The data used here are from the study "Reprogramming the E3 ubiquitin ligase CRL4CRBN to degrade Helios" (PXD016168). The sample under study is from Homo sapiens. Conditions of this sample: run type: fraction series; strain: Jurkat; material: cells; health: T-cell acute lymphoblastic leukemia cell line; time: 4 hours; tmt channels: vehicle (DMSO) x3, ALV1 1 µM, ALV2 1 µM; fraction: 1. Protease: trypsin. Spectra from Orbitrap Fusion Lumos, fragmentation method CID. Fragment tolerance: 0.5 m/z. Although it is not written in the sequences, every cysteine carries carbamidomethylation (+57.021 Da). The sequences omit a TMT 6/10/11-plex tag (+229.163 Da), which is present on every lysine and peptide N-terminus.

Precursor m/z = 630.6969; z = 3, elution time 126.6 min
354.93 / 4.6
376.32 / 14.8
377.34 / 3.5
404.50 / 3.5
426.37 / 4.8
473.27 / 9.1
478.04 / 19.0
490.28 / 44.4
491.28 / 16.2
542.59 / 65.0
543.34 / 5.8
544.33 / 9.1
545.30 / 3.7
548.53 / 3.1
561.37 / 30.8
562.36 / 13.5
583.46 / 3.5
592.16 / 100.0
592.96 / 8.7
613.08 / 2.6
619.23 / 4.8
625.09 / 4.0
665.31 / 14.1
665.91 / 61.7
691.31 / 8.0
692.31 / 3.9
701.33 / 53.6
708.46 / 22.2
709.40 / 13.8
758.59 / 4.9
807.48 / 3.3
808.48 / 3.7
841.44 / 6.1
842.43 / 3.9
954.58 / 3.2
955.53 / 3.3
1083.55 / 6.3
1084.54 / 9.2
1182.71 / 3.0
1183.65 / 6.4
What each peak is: y1 +K 376.32, y2 +N 490.28, y3 +A 561.37, y4 +F 708.46, y4^2+ 354.93, y5 +V 807.48, y5^2+ 404.50, b2 +PV 426.37, b6 841.44, b7 +I 954.58, b7^2+ 478.04, b8 +E 1083.55, b8^2+ 542.59, b9 +V 1182.71, b9^2+ 592.16, b10^2+ +F 665.31, b11^2+ +A 701.33, y2-NH3 473.27, y3-H2O 543.34, y3-NH3 544.33, y1 M+1 377.34, y2 M+1 491.28, y3-NH3 M+1 545.30, y3 M+1 562.36, b6 M+1 842.43
Proposed sequence: PVTGEQIEVFANK (prob. 0.99)
Precursor mass error: +1.3 ppm
Backbone bonds with an ion: 8 of 12
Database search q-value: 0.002
Protein match: THO complex subunit 1 (THOC1, Q96FV9)
Taxon: Homo sapiens
Observed mass: 1889.069 Da